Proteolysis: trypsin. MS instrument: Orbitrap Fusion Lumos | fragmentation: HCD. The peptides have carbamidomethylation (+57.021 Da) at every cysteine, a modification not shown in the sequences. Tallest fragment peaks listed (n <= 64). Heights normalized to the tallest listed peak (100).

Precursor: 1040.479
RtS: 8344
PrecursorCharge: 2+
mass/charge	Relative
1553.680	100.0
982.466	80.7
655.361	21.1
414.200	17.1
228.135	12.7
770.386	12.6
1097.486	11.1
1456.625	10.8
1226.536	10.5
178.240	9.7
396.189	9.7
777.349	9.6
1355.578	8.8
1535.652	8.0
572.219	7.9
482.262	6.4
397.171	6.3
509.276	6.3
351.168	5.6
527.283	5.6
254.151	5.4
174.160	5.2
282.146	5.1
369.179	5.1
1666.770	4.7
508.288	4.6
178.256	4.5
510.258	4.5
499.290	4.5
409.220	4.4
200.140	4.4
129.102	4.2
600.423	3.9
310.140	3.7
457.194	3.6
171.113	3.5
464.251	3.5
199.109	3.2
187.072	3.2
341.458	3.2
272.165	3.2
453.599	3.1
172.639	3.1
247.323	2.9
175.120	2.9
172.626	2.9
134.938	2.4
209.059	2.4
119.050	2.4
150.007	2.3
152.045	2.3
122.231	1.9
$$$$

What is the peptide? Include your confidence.
#1 EGINLPTEEDPDDFVFSR, 99%

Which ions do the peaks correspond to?
175.12: y1
409.22: y3
508.29: y4
655.36: y5
770.39: y6
982.47: y8
1097.49: y9
1226.54: y10
1355.58: y11
1456.63: y12
1553.68: y13
777.35: y13^2+
1666.77: y14
187.07: b2
414.20: b4
527.28: b5
282.15: b3-18
396.19: b4-18
397.17: b4-17
509.28: b5-18
510.26: b5-17
272.17: a3
499.29: a5
171.11: GI internal
199.11: PT internal
200.14: IN-28 internal
228.14: IN internal
457.19: PTEE internal
572.22: PTEED internal

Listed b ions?
b2, b4 and b5.